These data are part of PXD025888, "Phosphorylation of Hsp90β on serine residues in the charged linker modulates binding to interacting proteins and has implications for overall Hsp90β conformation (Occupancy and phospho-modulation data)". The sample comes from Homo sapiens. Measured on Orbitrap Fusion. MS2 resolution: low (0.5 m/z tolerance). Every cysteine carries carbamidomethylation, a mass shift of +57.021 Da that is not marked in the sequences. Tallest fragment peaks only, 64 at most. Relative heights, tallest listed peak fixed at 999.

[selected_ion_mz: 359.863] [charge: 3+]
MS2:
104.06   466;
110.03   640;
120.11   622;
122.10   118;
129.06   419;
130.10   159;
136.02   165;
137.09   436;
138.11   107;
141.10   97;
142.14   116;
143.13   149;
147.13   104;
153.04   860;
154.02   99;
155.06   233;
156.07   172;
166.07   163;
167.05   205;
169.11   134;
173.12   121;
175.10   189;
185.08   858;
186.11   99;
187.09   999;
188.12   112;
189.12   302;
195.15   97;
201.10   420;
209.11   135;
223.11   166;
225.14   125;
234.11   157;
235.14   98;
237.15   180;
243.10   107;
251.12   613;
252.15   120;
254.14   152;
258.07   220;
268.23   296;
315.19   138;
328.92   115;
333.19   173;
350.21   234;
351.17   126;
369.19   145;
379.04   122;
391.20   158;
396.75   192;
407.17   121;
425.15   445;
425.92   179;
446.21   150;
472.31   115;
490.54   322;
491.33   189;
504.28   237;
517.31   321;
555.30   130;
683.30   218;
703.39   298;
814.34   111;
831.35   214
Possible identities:
* PMGAGEALR[Label:13C(6)15N(4)]R[Label:13C(6)15N(4)] (high)
Formula: C31[13C]12H76N8[15N]8O13S | Theoretical neutral mass: 1076.5664 Da | Backbone bonds with an ion: 4 of 9 | Taxon: Homo sapiens | Observed mass: 1076.567 Da
Labelled peaks:
104.06: immonium M
185.08: y1
201.10: a2
258.07: a3
268.23: y4++ or b3-H2O
333.19: y2-H2O or y5++
396.75: y7++
425.15: y8++
490.54: y9++
517.31: y4-H2O